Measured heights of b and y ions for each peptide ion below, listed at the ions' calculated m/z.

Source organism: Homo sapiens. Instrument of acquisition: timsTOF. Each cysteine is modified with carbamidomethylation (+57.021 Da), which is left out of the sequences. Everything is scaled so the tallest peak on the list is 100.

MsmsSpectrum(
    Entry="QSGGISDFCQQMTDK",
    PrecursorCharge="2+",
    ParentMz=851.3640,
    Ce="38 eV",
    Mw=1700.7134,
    mz=[330.141, 363.187, 443.225, 494.228, 530.257, 622.286, 645.284, 750.345, 792.352, 910.376, 952.383, 1057.444, 1172.471, 1208.500, 1259.503, 1339.541, 1372.587, 1429.609, 1486.630],
    rel_int=[100, 71, 54, 99, 56, 99, 76, 55, 83, 82, 48, 46, 41, 29, 54, 65, 39, 34, 41],
    ann=["b4", "y3", "b5", "y4", "b6", "y5", "b7", "y6", "b8", "y7", "b9", "y8", "y9", "b11", "y10", "b12", "y11", "y12", "y13"]
)

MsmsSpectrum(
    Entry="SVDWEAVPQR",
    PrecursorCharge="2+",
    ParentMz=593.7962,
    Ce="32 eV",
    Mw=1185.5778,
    mz=[400.230, 488.214, 499.299, 570.336, 617.257, 688.294, 699.378, 885.458, 1000.485],
    rel_int=[98, 47, 38, 100, 23, 46, 38, 15, 40],
    ann=["y3", "b4", "y4", "y5", "b5", "b6", "y6", "y7", "y8"]
)

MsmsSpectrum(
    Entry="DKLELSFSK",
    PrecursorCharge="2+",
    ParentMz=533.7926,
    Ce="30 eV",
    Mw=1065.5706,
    mz=[244.129, 357.213, 381.213, 468.245, 486.256, 581.329, 686.372, 710.372, 823.456, 833.440],
    rel_int=[35, 21, 25, 23, 47, 61, 29, 68, 100, 13],
    ann=["b2", "b3", "y3", "y4", "b4", "y5", "b6", "y6", "y7", "b7"]
)

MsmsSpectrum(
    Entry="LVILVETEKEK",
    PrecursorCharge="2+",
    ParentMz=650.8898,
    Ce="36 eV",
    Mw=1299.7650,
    mz=[213.160, 276.155, 326.244, 404.250, 439.328, 533.293, 538.396, 634.341, 667.439, 763.383, 862.452, 975.536, 1088.620, 1154.667, 1187.688],
    rel_int=[21, 32, 45, 10, 37, 20, 13, 40, 7, 19, 100, 54, 28, 10, 22],
    ann=["b2", "y2", "b3", "y3", "b4", "y4", "b5", "y5", "b6", "y6", "y7", "y8", "y9", "b10", "y10"]
)

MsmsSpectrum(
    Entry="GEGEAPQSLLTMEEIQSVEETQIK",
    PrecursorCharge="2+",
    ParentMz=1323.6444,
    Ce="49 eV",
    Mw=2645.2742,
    mz=[444.173, 489.303, 541.225, 618.346, 669.284, 747.388, 846.457, 869.400, 933.489, 982.484, 1061.547, 1083.532, 1174.631, 1214.572, 1432.717, 1472.657],
    rel_int=[100, 43, 58, 27, 57, 75, 35, 19, 66, 54, 40, 67, 27, 77, 32, 74],
    ann=["b5", "y4", "b6", "y5", "b7", "y6", "y7", "b9", "y8", "b10", "y9", "b11", "y10", "b12", "y12", "b14"]
)